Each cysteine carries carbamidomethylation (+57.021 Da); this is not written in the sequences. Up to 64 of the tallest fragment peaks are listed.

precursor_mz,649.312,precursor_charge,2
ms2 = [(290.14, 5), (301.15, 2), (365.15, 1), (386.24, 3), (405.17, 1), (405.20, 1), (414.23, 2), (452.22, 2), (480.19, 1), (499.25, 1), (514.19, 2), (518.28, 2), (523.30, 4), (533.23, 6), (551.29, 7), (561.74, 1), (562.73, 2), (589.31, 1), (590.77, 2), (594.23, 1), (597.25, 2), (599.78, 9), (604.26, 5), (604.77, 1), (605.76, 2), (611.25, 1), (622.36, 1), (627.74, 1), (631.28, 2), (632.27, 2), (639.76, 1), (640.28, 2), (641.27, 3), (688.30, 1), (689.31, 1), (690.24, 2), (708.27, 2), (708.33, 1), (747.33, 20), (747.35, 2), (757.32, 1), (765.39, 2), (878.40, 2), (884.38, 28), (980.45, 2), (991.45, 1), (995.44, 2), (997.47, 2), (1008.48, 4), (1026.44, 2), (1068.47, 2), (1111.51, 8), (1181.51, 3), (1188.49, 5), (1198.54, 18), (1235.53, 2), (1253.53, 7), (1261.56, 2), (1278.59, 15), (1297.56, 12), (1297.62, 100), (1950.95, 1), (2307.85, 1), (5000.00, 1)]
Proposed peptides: {"VSNLHVDQDDR": 0.99}
Monoisotopic mass: 1296.6058 Da
Backbone bonds with an ion: 8 of 10
Interpreted peaks: parent (1297.62), y7 (884.38), y6 (747.33), y10 (1198.54), y10^2+ (599.78), y9 (1111.51), b5 (551.29), y4 (533.23), y2 (290.14), b9 (1008.48), a5 (523.30), y10-NH3 (1181.51), a4 (386.24), b3 (301.15), b7 (765.39), y10-H2O^2+ (590.77), y8-NH3 (980.45), b4 (414.23), internal SNLH (452.22), y8 (997.47), y3 (405.17), b9-NH3 (991.45)

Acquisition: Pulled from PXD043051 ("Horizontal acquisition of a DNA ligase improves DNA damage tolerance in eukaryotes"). Sample origin: Adineta vaga. Sample details: material: whole animal soluble protein extract. enzyme=trypsin. Instrument of acquisition: timsTOF Pro.